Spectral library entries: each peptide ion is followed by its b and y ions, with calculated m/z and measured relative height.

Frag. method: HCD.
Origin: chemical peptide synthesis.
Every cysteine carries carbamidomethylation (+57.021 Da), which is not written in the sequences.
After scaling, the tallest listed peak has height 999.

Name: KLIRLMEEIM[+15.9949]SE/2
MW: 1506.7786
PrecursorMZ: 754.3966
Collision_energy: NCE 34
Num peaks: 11
148.060 970 y(1)
235.092 999 y(2)
242.186 123 b(2)
355.270 91 b(3)
382.128 416 y(3)
442.773 208 b(7)²⁺
507.294 827 b(8)²⁺
511.371 387 b(4)
563.836 189 b(9)²⁺
624.456 142 b(5)
637.354 37 b(10)²⁺

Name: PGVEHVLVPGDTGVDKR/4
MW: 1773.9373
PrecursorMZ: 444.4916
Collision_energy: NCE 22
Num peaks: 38
152.111 36 y(2)²⁺
155.081 31 b(2)
175.119 19 y(1)
259.158 19 y(4)²⁺
260.629 107 b(5)²⁺
287.669 48 y(5)²⁺
303.214 81 y(2)
310.164 210 b(6)²⁺
315.498 151 y(9)³⁺
338.193 308 y(6)²⁺
348.521 14 y(10)³⁺
366.706 246 b(7)²⁺
383.193 17 b(4)
395.706 13 y(7)²⁺
416.240 229 b(8)²⁺
418.241 85 y(3)
419.238 48 y(12)³⁺
424.217 33 y(8)²⁺
464.925 17 y(13)³⁺
472.743 999 y(9)²⁺
493.277 27 b(10)²⁺
507.939 15 y(14)³⁺
520.251 233 b(5)
522.278 260 y(10)²⁺
540.962 27 y(15)³⁺
550.790 105 b(11)²⁺
559.969 177 y(16)³⁺
574.331 55 y(5)
578.820 146 y(11)²⁺
619.320 56 b(6)
628.354 35 y(12)²⁺
629.825 39 b(13)²⁺
675.378 19 y(6)
732.404 86 b(7)
736.873 16 b(15)²⁺
831.472 93 b(8)
847.427 19 y(8)
944.480 29 y(9)

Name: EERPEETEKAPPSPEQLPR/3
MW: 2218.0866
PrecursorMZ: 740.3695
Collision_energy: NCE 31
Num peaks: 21
175.119 24 y(1)
272.172 22 y(2)
370.208 50 y(6)²⁺
415.194 36 b(3)
462.251 95 y(8)²⁺
510.777 999 y(9)²⁺
513.314 30 y(4)
564.762 13 b(9)²⁺
600.281 158 b(10)²⁺
641.289 28 b(5)
648.807 68 b(11)²⁺
739.410 132 y(6)
770.332 41 b(6)
826.442 66 y(7)
871.379 38 b(7)
923.495 301 y(8)
1000.422 160 b(8)
1020.547 358 y(9)
1091.584 54 y(10)
1128.517 108 b(9)
1199.554 240 b(10)

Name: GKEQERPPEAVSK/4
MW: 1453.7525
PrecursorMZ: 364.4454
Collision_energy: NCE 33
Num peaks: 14
147.113 377 y(1)
186.124 478 b(2)
234.145 999 y(2)
315.166 101 b(3)
315.676 140 y(6)²⁺
333.213 355 y(3)
364.203 287 y(7)²⁺
364.688 632 b(6)²⁺
404.250 331 y(4)
413.214 533 b(7)²⁺
461.741 99 b(8)²⁺
526.262 156 b(9)²⁺
533.293 81 y(5)
630.346 346 y(6)

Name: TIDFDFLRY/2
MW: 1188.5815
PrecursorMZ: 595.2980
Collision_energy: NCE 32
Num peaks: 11
182.081 9 y(1)
215.139 139 b(2)
330.166 83 b(3)
338.182 31 y(2)
451.266 26 y(3)
592.261 9 b(5)
598.335 206 y(4)
713.362 132 y(5)
860.430 250 y(6)
975.457 999 y(7)
1088.541 22 y(8)

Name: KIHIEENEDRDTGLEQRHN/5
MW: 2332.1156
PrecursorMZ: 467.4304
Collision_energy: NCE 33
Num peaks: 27
133.061 999 y(1)
242.186 112 b(2)
270.120 291 y(2)
277.643 600 y(4)²⁺
342.165 201 y(5)²⁺
375.711 87 b(6)²⁺
379.245 756 b(3)
409.206 356 y(10)³⁺
426.221 316 y(3)
427.217 304 y(7)²⁺
432.732 67 b(7)²⁺
447.548 366 y(11)³⁺
477.741 280 y(8)²⁺
490.562 215 y(12)³⁺
513.246 113 b(13)³⁺
528.577 409 y(13)³⁺
554.279 822 y(4)
571.591 313 y(14)³⁺
613.305 96 y(10)²⁺
614.605 247 y(15)³⁺
652.300 104 y(16)³⁺
683.322 677 y(5)
735.340 323 y(12)²⁺
769.366 249 b(13)²⁺
792.362 327 y(13)²⁺
856.883 207 y(14)²⁺
921.404 219 y(15)²⁺

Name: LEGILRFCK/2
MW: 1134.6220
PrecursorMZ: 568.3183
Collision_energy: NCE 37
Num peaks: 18
147.113 86 y(1)
243.134 284 b(2)
300.155 235 b(3)
307.143 94 y(2)
362.202 14 y(5)²⁺
413.239 14 b(4)
418.744 24 y(6)²⁺
447.255 132 y(7)²⁺
454.212 70 y(3)
511.776 118 y(8)²⁺
610.313 120 y(4)
682.425 36 b(6)
723.397 351 y(5)
829.493 12 b(7)
836.481 83 y(6)
893.503 999 y(7)
989.524 18 b(8)
1022.545 402 y(8)

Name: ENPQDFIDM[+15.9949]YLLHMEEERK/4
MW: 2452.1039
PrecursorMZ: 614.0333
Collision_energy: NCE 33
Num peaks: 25
147.113 112 y(1)
244.093 298 b(2)
303.214 134 y(2)
341.146 900 b(3)
411.195 35 y(6)²⁺
432.257 210 y(3)
479.724 534 y(7)²⁺
498.908 28 y(11)³⁺
536.266 427 y(8)²⁺
561.299 174 y(4)
584.231 175 b(5)
592.808 421 y(9)²⁺
674.340 726 y(10)²⁺
690.342 279 y(5)
731.299 409 b(6)
737.347 270 y(17)³⁺
747.858 401 y(11)²⁺
805.371 999 y(12)²⁺
821.382 507 y(6)
861.913 193 y(13)²⁺
935.447 88 y(14)²⁺
958.441 574 y(7)
992.961 243 y(15)²⁺
1071.525 334 y(8)
1184.609 69 y(9)

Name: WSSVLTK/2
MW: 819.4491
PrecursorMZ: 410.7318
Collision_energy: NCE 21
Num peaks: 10
147.113 116 y(1)
248.160 264 y(2)
274.119 180 b(2)
361.151 7 b(3)
361.245 135 y(3)
460.219 3 b(4)
460.313 89 y(4)
547.345 606 y(5)
573.303 8 b(5)
634.377 999 y(6)

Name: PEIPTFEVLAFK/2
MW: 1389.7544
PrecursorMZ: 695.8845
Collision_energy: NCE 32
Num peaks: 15
147.113 56 y(1)
227.103 999 b(2)
294.181 66 y(2)
340.187 198 b(3)
365.218 51 y(3)
478.302 83 y(4)
526.295 84 y(9)²⁺
577.371 34 y(5)
814.398 20 b(7)
853.482 49 y(7)
913.467 32 b(8)
954.529 64 y(8)
1051.582 514 y(9)
1164.666 80 y(10)
1293.709 27 y(11)